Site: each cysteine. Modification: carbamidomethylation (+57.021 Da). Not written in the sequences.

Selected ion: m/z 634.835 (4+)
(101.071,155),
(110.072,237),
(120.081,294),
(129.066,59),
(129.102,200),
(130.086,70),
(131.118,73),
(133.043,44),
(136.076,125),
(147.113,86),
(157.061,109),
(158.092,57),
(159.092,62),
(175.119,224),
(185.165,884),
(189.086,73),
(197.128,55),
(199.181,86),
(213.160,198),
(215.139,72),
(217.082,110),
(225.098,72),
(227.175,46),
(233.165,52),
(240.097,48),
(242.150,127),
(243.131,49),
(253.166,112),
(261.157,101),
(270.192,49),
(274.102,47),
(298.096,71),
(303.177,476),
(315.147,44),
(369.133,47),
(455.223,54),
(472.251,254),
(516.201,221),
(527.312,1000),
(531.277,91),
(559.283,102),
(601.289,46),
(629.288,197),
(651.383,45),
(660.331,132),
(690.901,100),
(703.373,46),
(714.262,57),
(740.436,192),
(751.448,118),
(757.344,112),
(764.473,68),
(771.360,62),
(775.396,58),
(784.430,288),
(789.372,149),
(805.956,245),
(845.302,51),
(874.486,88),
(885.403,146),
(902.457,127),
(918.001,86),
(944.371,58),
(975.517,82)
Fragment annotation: nothing assigned
Likeliest peptide: no reliable match
Measured neutral mass: 2535.311 Da

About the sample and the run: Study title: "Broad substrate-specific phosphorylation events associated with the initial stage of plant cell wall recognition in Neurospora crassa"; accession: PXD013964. This sample is of Neurospora crassa origin. Peptides were generated by digestion with trypsin. The spectra were recorded on Q Exactive.